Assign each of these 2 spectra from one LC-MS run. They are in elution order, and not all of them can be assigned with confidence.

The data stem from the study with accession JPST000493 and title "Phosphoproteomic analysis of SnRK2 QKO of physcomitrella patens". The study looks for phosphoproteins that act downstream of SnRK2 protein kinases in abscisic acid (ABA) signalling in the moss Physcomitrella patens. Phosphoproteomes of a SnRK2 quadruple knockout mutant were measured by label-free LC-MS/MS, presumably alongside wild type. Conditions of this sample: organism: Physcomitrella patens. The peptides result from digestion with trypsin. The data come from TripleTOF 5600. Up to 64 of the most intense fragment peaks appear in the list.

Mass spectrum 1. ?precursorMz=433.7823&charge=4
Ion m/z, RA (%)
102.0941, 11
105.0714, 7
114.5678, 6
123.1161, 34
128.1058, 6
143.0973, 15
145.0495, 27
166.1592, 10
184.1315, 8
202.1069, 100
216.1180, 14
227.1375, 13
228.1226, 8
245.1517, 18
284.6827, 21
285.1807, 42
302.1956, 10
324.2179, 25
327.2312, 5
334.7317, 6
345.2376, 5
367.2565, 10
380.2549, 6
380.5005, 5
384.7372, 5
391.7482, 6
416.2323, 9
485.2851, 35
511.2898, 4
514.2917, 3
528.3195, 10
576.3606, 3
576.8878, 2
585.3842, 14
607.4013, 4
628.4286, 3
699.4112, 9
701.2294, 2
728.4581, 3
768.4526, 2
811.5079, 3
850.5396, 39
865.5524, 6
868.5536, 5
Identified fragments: no assignments
Likeliest peptide: no peptide assigned

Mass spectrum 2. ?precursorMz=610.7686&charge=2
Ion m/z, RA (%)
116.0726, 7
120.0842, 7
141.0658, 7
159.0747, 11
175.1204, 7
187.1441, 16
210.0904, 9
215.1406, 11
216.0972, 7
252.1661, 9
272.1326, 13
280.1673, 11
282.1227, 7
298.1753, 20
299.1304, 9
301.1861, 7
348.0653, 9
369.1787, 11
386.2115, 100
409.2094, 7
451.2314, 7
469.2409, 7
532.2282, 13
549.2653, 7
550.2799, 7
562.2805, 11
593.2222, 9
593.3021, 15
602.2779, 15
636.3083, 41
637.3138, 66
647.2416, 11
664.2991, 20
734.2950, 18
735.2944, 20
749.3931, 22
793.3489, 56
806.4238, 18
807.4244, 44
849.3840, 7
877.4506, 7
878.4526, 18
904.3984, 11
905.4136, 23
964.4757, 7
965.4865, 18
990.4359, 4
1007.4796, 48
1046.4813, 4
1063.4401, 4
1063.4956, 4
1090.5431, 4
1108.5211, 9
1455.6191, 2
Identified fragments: no assignments
Likeliest peptide: none found